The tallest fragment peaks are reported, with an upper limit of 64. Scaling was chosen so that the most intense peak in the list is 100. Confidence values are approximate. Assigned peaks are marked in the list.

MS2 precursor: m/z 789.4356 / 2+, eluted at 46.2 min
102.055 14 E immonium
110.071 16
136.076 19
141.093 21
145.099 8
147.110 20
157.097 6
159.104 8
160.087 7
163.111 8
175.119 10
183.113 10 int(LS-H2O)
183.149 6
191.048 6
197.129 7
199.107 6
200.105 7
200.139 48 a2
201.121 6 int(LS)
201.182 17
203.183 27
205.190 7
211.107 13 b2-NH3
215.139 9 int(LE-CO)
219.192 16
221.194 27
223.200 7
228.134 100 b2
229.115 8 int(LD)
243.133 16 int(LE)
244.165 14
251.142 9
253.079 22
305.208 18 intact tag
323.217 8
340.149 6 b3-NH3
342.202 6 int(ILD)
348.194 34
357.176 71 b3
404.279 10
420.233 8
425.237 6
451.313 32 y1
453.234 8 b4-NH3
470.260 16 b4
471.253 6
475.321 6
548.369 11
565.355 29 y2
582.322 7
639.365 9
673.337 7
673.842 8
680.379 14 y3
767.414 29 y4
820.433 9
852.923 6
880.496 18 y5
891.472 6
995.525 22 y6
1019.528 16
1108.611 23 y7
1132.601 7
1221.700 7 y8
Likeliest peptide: NLEILDLSDNK[+304.2054]
Conf.: confident
Mass error: -3.1 ppm
Matched intensity: 53%
Backbone bonds with an ion: 9 of 10
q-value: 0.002
Observed mass: 1576.857 Da
Stretches of unproven order: N1-L2

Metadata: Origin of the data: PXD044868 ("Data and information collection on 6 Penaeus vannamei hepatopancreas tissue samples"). The analysed material came from Penaeus vannamei. Hepatopancreas protein extraction, iTRAQ labelling of pooled subgroups (3 per group), LC-MS/MS on a Q Exactive HF. The sample: material: hepatopancreas; treatment: white spot syndrome virus infection; time: 12 h post infection. Proteolysis was carried out with trypsin. Data were collected on Q Exactive HF.